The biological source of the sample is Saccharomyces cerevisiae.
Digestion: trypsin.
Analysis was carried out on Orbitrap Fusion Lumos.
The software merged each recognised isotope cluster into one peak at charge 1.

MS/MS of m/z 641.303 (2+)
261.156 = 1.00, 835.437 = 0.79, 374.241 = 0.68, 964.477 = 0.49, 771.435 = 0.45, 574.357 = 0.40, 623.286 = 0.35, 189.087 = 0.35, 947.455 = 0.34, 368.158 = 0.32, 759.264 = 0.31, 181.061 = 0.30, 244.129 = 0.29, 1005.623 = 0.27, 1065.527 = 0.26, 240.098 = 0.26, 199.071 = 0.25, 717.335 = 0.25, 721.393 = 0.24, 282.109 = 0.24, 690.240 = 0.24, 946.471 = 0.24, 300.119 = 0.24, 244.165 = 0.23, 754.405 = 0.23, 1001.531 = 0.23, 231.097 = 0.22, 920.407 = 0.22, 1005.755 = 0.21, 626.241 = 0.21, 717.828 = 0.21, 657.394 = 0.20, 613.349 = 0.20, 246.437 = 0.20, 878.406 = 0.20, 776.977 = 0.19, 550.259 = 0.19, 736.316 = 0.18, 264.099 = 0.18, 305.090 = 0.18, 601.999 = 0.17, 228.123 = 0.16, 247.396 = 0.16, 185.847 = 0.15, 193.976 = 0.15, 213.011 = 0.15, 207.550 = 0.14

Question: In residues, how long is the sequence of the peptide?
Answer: 11 residues long.

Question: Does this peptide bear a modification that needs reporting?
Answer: Yes, the peptide carries oxidation on M6.

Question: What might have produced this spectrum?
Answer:
#1 ESTENM[Oxidation]SLLNK [99%]

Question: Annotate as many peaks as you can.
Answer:
189.087 → a2
199.071 → b2-H2O
231.097 → internal-TE
244.129 → y2-NH3
261.156 → y2
300.119 → b3-H2O
374.241 → y3
574.357 → y5
657.394 → y6-CH4SO
690.240 → b6-H2O
721.393 → y6
771.435 → y7-CH4SO
835.437 → y7
946.471 → y8-H2O
947.455 → y8-NH3
964.477 → y8
1001.531 → y9-CH4SO
1065.527 → y9

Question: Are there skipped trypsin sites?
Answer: None present.

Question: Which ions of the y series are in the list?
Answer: y2, y3, y5, y6, y7, y8 and y9.

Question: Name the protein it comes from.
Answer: Protein MLP1 (MLP1, Q02455), residues 653 to 663.